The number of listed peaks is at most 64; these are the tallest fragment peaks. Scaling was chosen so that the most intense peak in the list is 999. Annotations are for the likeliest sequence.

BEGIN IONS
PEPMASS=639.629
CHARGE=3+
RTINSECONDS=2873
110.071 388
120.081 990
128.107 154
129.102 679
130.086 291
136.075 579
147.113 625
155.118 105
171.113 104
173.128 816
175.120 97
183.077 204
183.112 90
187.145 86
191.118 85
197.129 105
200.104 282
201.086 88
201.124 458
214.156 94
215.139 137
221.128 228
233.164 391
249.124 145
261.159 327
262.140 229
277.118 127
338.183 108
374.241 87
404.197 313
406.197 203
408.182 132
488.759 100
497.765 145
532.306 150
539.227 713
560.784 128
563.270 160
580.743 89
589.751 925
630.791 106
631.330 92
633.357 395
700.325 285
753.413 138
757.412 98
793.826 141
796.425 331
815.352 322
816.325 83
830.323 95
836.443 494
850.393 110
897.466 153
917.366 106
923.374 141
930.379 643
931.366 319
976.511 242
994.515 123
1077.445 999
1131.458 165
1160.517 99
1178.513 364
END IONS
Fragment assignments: 120.081 is immonium F | 129.102 is y1-H2O | 130.086 is y1-NH3 | 136.075 is immonium Y | 147.113 is y1 | 233.164 is a2 | 261.159 is b2 | 374.241 is y4 | 488.759 is y10-H2O++ | 497.765 is y10++ | 532.306 is y6 | 633.357 is y7 | 796.425 is y8 | 897.466 is y9 | 923.374 is b8 | 976.511 is y10-H2O | 994.515 is y10
Hits:
* FLEDDTSDPTYTSALGGK - 0.90
Modified residues: none | Monoisotopic mass: 1915.8687 Da | Explained intensity: 33% | Measured neutral mass: 1915.865 Da

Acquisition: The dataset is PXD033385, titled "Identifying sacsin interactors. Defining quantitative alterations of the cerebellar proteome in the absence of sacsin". Species in the dataset: Homo sapiens and Mus musculus. Recorded for this sample: strain: C57BL/6; material: cerebellum; genotype: Sacs knockout; extract: whole tissue lysate (8 M urea); method: Orbitrap Exploris 480. The digesting enzyme was trypsin. Fragmentation = HCD.